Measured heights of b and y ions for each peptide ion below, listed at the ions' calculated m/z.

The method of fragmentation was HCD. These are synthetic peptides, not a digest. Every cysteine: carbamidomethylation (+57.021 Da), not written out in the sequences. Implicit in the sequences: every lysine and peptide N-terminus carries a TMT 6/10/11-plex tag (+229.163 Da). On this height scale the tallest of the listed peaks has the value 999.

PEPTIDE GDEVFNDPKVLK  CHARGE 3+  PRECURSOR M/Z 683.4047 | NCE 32
376.276,50 y1
402.219,30 b2
489.360,20 y2
521.873,999 y5^2
531.261,10 b3
588.428,10 y3
630.330,20 b4
730.893,10 b9^2
759.476,10 y9^2
777.398,10 b5
780.427,10 b10^2
836.969,10 b11^2
1006.468,230 b7

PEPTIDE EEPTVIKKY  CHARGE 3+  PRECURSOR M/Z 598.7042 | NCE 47
182.081,80 y1
359.213,959 b1
448.802,30 y3^2
488.255,999 b2
505.344,40 y4^2
539.339,400 y2
554.878,60 y5^2
585.308,130 b3
605.402,30 y6^2
628.387,50 b7^2
653.929,120 y7^2
686.356,420 b4
718.450,20 y8^2
785.424,330 b5
896.597,110 y3
898.508,170 b6
1009.681,70 y4
1108.749,30 y5
1209.797,20 y6
1306.850,20 y7

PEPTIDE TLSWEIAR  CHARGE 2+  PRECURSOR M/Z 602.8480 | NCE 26
175.119,579 y1
246.156,40 y2
331.218,180 b1
359.240,490 y3
444.302,130 b2
531.334,120 b3
674.362,70 y5
717.413,180 b4
761.394,140 y6
846.456,999 b5
874.478,250 y7
959.540,410 b6
1030.577,450 b7